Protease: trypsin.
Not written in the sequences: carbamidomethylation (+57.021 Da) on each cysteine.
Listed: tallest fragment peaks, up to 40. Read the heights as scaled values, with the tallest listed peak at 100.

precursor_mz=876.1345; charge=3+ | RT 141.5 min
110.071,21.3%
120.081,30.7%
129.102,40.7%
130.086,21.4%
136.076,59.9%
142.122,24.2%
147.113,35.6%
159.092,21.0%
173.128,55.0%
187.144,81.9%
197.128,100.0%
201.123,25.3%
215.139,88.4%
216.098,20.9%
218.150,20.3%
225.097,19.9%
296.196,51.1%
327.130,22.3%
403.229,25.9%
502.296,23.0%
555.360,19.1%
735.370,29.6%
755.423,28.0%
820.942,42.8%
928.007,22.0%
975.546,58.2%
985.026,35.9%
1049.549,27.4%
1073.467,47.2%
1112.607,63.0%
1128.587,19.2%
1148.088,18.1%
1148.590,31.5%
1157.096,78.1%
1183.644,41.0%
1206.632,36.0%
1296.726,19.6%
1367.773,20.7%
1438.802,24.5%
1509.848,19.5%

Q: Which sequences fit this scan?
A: ITVGGTENTLMAAALAHGTTTIVNAAK
Conf.: confident

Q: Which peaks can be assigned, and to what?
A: immonium H at 110.071, y1-H2O+ at 129.102, y1-NH3+ at 130.086, y1+ at 147.113, a2+ at 187.144, b2-H2O+ at 197.128, y2-NH3+ at 201.123, b2+ at 215.139, int NT at 216.098, y2+ at 218.150, b3-H2O+ at 296.196, y4+ at 403.229, y5+ at 502.296, y16++ at 755.423, y17++ at 820.942, y19++ at 928.007, y10+ at 975.546, y20++ at 985.026, y21++ at 1049.549, y11+ at 1112.607, y23++ at 1128.587, y24-H2O++ at 1148.088, y24-NH3++ at 1148.590, y24++ at 1157.096, y12+ at 1183.644, y25++ at 1206.632, y13+ at 1296.726, y14+ at 1367.773, y15+ at 1438.802, y16+ at 1509.848

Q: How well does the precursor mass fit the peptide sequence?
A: The expected m/z is 876.1338, making the error +0.8 ppm.